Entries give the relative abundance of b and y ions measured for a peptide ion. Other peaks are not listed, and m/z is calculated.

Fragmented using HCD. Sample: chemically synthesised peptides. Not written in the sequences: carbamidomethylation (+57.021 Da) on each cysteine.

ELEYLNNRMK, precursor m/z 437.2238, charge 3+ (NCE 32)
147.113 ... 150 [y1]
243.134 ... 80 [b2]
274.652 ... 40 [y4++]
278.153 ... 60 [y2]
331.674 ... 330 [y5++]
388.216 ... 619 [y6++]
434.254 ... 80 [y3]
469.747 ... 569 [y7++]
516.759 ... 80 [b8++]
534.269 ... 320 [y8++]
548.297 ... 300 [y4]
590.811 ... 20 [y9++]
648.324 ... 30 [b5]
662.340 ... 999 [y5]
775.424 ... 450 [y6]
938.488 ... 50 [y7]

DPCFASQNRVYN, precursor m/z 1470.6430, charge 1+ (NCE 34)
373.118 ... 30 [b3]
520.186 ... 30 [b4]
551.294 ... 10 [y4]
591.223 ... 60 [b5]
665.337 ... 10 [y5]
678.255 ... 20 [b6]
793.395 ... 10 [y6]
806.314 ... 20 [b7]
880.427 ... 20 [y7]
951.464 ... 10 [y8]
1076.458 ... 30 [b9]
1098.533 ... 20 [y9]
1258.563 ... 10 [y10]
1338.590 ... 589 [b11]
1355.616 ... 999 [y11]

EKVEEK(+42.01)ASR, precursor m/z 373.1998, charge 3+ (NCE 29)
167.098 ... 10 [y3++]
175.119 ... 220 [y1]
252.150 ... 60 [y4++]
258.145 ... 250 [b2]
262.151 ... 460 [y2]
333.188 ... 999 [y3]
357.213 ... 50 [b3]
486.256 ... 40 [b4]
494.775 ... 10 [y8++]
503.294 ... 140 [y4]
632.336 ... 90 [y5]
761.379 ... 10 [y6]

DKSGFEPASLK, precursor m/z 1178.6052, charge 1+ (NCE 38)
147.113 ... 280 [y1]
244.129 ... 160 [b2]
260.197 ... 180 [y2]
331.161 ... 90 [b3]
347.229 ... 470 [y3]
388.183 ... 50 [b4]
418.266 ... 170 [y4]
515.319 ... 999 [y5]
535.251 ... 60 [b5]
644.361 ... 60 [y6]
664.294 ... 130 [b6]
791.430 ... 30 [y7]
832.384 ... 30 [b8]
935.483 ... 30 [y9]

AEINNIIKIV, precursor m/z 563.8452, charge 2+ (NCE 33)
118.086 ... 200 [y1]
201.087 ... 999 [b2]
231.170 ... 360 [y2]
314.171 ... 150 [b3]
359.265 ... 689 [y3]
428.214 ... 60 [b4]
463.805 ... 20 [y8++]
472.349 ... 290 [y4]
542.257 ... 270 [b5]
585.433 ... 70 [y5]
655.341 ... 539 [b6]
699.476 ... 140 [y6]
768.425 ... 210 [b7]
813.519 ... 330 [y7]
896.520 ... 40 [b8]
926.603 ... 210 [y8]
1009.604 ... 110 [b9]
1055.646 ... 20 [y9]

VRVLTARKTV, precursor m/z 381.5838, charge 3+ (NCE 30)
118.086 ... 80 [y1]
219.134 ... 30 [y2]
256.177 ... 80 [b2]
285.192 ... 10 [b5++]
338.211 ... 30 [y6++]
347.229 ... 20 [y3]
355.245 ... 140 [b3]
398.761 ... 70 [b7++]
444.287 ... 10 [y8++]
462.809 ... 350 [b8++]
468.329 ... 90 [b4]
503.330 ... 20 [y4]
513.333 ... 100 [b9++]
522.338 ... 999 [y9++]
569.377 ... 20 [b5]
574.367 ... 90 [y5]
640.414 ... 10 [b6]
675.415 ... 90 [y6]
788.499 ... 20 [y7]

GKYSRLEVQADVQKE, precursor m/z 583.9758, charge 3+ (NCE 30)
148.060 ... 624 [y1]
186.124 ... 300 [b2]
276.155 ... 649 [y2]
309.658 ... 125 [y5++]
404.214 ... 100 [y3]
409.206 ... 225 [y7++]
417.727 ... 125 [b7++]
503.282 ... 125 [y4]
531.291 ... 250 [b9++]
566.809 ... 100 [b10++]
618.309 ... 250 [y5]
624.323 ... 999 [b11++]
673.857 ... 450 [b12++]
689.346 ... 250 [y6]
701.370 ... 200 [y12++]
737.886 ... 475 [b13++]
782.902 ... 599 [y13++]
817.405 ... 125 [y7]
834.447 ... 125 [b7]
916.473 ... 50 [y8]
1247.638 ... 50 [b11]
1346.706 ... 75 [b12]

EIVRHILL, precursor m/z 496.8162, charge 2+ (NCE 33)
132.102 ... 40 [y1]
243.134 ... 40 [b2]
245.186 ... 150 [y2]
318.185 ... 130 [b5++]
374.727 ... 220 [b6++]
431.269 ... 110 [b7++]
495.329 ... 10 [y4]
498.303 ... 130 [b4]
635.362 ... 999 [b5]
651.430 ... 60 [y5]
748.446 ... 380 [b6]
750.498 ... 190 [y6]
861.531 ... 40 [b7]
863.583 ... 20 [y7]

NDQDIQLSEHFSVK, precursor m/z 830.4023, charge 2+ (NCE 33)
147.113 ... 599 [y1]
230.077 ... 480 [b2]
246.181 ... 140 [y2]
333.213 ... 270 [y3]
358.136 ... 300 [b3]
473.163 ... 999 [b4]
480.282 ... 300 [y4]
586.247 ... 230 [b5]
617.341 ... 440 [y5]
651.838 ... 90 [y11++]
714.305 ... 170 [b6]
746.383 ... 200 [y6]
773.381 ... 80 [y13++]
833.415 ... 729 [y7]
946.499 ... 619 [y8]
1074.558 ... 669 [y9]
1187.642 ... 310 [y10]
1302.669 ... 430 [y11]
1327.591 ... 90 [b11]
1513.692 ... 100 [b13]

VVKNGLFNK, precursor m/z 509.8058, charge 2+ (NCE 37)
147.113 ... 999 [y1]
199.144 ... 180 [b2]
261.156 ... 470 [y2]
408.224 ... 370 [y3]
410.737 ... 230 [y7++]
460.272 ... 130 [y8++]
578.330 ... 320 [y5]
692.373 ... 789 [y6]
820.468 ... 679 [y7]
919.536 ... 90 [y8]

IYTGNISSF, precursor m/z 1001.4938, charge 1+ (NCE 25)
166.086 ... 10 [y1]
253.118 ... 30 [y2]
277.155 ... 90 [b2]
340.150 ... 60 [y3]
378.202 ... 60 [b3]
435.224 ... 40 [b4]
453.234 ... 50 [y4]
549.267 ... 729 [b5]
567.277 ... 60 [y5]
624.299 ... 80 [y6]
662.351 ... 999 [b6]
725.346 ... 390 [y7]
749.383 ... 210 [b7]
836.415 ... 140 [b8]
888.410 ... 70 [y8]

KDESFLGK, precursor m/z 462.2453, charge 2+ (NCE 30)
147.113 ... 400 [y1]
204.134 ... 649 [y2]
244.129 ... 90 [b2]
317.218 ... 260 [y3]
373.172 ... 40 [b3]
460.204 ... 30 [b4]
464.287 ... 70 [y4]
551.319 ... 180 [y5]
607.272 ... 150 [b5]
680.361 ... 290 [y6]
720.356 ... 90 [b6]
777.378 ... 110 [b7]
795.388 ... 999 [y7]

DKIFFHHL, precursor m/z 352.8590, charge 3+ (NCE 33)
132.102 ... 190 [y1]
203.614 ... 40 [y3++]
244.129 ... 280 [b2]
269.161 ... 999 [y2]
277.148 ... 50 [y4++]
350.682 ... 80 [y5++]
357.213 ... 270 [b3]
406.220 ... 340 [y3]
407.224 ... 100 [y6++]
504.282 ... 70 [b4]
553.288 ... 150 [y4]
651.350 ... 10 [b5]
700.357 ... 130 [y5]
788.409 ... 50 [b6]
813.441 ... 10 [y6]

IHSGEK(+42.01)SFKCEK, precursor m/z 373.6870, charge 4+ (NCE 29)
147.113 ... 400 [y1]
251.150 ... 999 [b2]
276.155 ... 120 [y2]
282.644 ... 90 [y4++]
323.501 ... 70 [y7+++]
338.182 ... 270 [b3]
356.178 ... 350 [y5++]
395.204 ... 200 [b4]
399.694 ... 929 [y6++]
436.186 ... 719 [y3]
460.219 ... 160 [y11+++]
484.747 ... 430 [y7++]
524.246 ... 200 [b5]
549.268 ... 30 [y8++]
564.281 ... 789 [y4]
577.779 ... 70 [y9++]
621.295 ... 70 [y10++]
711.349 ... 160 [y5]
798.381 ... 280 [y6]